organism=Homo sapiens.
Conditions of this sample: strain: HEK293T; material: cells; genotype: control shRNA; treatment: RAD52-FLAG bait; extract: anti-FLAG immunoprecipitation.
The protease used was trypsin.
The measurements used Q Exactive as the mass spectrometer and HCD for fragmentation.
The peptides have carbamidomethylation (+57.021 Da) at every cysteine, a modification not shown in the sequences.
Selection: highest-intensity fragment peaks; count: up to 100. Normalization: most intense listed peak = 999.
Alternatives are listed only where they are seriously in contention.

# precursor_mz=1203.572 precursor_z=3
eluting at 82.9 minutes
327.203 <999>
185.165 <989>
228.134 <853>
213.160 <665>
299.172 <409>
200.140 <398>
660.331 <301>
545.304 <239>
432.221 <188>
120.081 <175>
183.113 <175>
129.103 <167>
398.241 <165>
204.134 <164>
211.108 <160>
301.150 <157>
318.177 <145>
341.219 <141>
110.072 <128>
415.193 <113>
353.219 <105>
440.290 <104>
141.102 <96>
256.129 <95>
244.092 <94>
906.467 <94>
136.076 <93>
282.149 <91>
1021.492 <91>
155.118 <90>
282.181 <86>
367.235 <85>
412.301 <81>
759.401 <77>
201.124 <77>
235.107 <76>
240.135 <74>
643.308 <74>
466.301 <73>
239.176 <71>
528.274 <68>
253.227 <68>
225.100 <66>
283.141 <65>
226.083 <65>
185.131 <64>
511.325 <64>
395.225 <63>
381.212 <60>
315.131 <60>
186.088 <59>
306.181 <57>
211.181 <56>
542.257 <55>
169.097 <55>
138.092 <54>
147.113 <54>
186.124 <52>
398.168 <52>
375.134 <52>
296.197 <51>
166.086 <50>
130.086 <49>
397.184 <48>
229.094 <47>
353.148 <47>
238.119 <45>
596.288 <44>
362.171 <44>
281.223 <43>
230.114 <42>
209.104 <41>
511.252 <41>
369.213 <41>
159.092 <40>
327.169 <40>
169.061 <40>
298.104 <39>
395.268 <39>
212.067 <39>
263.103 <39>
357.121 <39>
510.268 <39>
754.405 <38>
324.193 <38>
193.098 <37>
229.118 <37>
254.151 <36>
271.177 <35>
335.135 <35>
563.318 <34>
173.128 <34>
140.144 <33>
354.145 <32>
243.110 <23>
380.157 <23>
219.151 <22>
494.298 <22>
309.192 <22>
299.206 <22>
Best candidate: VINLANEMFGYNGWAHSITQQNVDFVDLNNGK
Estimated confidence: 0.90
Monoisotopic mass: 3607.7154 Da; Backbone bonds with an ion: 14 of 31; Taxon: Homo sapiens; Observed mass: 3607.694 Da
Annotation: imm(H) = 110.07, imm(F) = 120.08, y_1-H2O = 129.10, y_1-NH3 = 130.09, imm(Y) = 136.08, y_1 = 147.11, imm(W) = 159.09, internal SI-CO = 173.13, internal SI-H2O = 183.11, internal LA = 185.13, a_2 = 185.17, internal AN = 186.09, y_2-H2O = 186.12, internal IN-CO = 200.14, internal SI = 201.12, y_2 = 204.13, internal AH = 209.10, b_2 = 213.16, internal HS = 225.10, internal NE-H2O = 226.08, internal IN = 228.13, internal NN = 229.09, internal DL = 229.12, internal TQ = 230.11, internal DF-CO = 235.11, internal QN = 243.11, internal NE = 244.09, internal DF = 263.10, internal NLA = 299.17, a_3 = 299.21, y_3-NH3 = 301.15, b_3-H2O = 309.19, internal ANE = 315.13, y_3 = 318.18, b_3 = 327.20, internal GYN = 335.14, internal INL = 341.22, internal NEM-H2O = 357.12, internal VDF = 362.17, internal NEM = 375.13, y_4-NH3 = 415.19, y_4 = 432.22, b_4 = 440.29, b_5-NH3 = 494.30, y_9^2 = 511.25, b_5 = 511.33, y_5-NH3 = 528.27, y_5 = 545.30, y_6-NH3 = 643.31, y_6 = 660.33, b_7 = 754.41, y_7 = 759.40, y_8 = 906.47, y_9 = 1021.49